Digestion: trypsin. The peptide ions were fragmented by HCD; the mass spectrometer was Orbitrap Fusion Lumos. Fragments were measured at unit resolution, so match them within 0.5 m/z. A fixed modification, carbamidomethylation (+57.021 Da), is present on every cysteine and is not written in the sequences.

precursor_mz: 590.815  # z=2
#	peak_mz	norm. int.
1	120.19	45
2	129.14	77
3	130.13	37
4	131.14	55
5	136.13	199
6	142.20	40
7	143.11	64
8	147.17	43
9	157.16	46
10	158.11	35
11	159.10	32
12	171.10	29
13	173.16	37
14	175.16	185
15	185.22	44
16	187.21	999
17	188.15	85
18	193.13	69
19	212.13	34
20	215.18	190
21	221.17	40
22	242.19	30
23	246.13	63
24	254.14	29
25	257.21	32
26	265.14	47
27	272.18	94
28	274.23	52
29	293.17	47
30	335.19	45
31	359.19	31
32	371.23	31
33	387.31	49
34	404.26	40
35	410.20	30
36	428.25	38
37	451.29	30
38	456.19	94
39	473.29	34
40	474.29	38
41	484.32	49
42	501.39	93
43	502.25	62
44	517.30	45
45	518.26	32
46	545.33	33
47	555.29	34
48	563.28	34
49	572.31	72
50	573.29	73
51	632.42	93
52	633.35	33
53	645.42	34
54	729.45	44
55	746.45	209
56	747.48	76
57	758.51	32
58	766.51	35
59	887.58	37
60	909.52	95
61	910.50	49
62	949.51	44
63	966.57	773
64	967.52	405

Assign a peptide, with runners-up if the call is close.
TLGYNMNLVR
Certainty: 99%

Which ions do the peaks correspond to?
187.21 (a2) | 966.57 (y8) | 967.52 (y8 M+1) | 746.45 (y6) | 136.13 (immonium Y) | 215.18 (b2) | 175.16 (y1) | 909.52 (y7) | 272.18 (b3) | 501.39 (y4) | 632.42 (y5) | 747.48 (y6 M+1) | 274.23 (y2) | 387.31 (y3) | 910.50 (y7 M+1) | 157.16 (y1-H2O) | 729.45 (y6-NH3) | 949.51 (y8-NH3) | 633.35 (y5 M+1) | 257.21 (y2-NH3) | 254.14 (b3-H2O)

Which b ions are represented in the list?
b2 and b3.

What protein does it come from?
fumarate reductase (NADH) (Tb05.28F8.460, Q57W38), residues 1120 to 1129.

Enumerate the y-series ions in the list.
y1, y2, y3, y4, y5, y6, y7 and y8.

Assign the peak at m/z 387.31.
The signal at m/z 387.31 is annotated y3: the last 3 residues (LVR), charge 1+.